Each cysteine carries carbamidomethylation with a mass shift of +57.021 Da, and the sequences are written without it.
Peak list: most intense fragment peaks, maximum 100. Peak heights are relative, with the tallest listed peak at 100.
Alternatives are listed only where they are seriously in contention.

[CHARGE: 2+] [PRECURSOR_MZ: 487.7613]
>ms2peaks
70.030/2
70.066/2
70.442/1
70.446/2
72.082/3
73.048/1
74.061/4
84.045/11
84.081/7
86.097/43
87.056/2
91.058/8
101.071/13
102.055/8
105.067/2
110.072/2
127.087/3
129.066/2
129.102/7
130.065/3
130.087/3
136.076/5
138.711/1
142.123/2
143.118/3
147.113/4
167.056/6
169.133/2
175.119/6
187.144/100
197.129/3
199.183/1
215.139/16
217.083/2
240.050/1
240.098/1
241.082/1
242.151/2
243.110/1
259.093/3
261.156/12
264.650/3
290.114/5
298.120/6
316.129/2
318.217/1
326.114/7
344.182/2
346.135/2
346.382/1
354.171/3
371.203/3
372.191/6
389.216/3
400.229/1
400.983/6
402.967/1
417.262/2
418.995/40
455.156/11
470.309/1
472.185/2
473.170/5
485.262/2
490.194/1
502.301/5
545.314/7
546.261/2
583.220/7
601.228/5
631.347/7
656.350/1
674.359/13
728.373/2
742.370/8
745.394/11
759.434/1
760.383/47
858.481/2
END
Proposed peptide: TIEELQNK (0.99)
PTMs: none
Molecular formula: C41H71N11O16
Theoretical neutral mass: 973.5080 Da
Precursor mass error: +0.0 ppm
Matched intensity: 61%
Bond coverage: 6 of 7
Protein match: Keratin, type I cytoskeletal 17 (KRT17, Q04695)
Protein positions: 137-144
Species: Homo sapiens
Assignments: a2 (187.14); y6 (760.38); L/I immonium (86.10); b2 (215.14); Q immonium (101.07); y2 (261.16); E-H2O immonium (84.05); y6-H2O (742.37); E immonium (102.06); y5 (631.35); y1-H2O (129.10); K-NH3 immonium (84.08); y3-NH3 (372.19); y4 (502.30); a1 (74.06); y1 (147.11); b2-H2O (197.13); int EE (259.09); y3-H2O (371.20); y1-NH3 (130.09); y3 (389.22); N immonium (87.06); int LQ (242.15); int IEEL (485.26); b3 (344.18); int QN (243.11); int EE-H2O (241.08)

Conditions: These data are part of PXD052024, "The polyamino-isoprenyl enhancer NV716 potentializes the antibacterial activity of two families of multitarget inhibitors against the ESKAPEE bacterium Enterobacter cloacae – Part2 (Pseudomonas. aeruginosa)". Sample origin: Pseudomonas aeruginosa BWHPSA046. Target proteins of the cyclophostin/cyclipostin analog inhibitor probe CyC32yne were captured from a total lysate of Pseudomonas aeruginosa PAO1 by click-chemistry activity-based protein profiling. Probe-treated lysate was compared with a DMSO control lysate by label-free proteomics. Conditions of this sample: strain: PAO1; material: total cell lysate; extract: streptavidin enrichment of desthiobiotin-clicked proteins. Proteins were cut into peptides with trypsin. Spectra from Q Exactive Plus. Peaks come from MaxQuant's processed lists, in which most multiply charged fragments are given as 1+.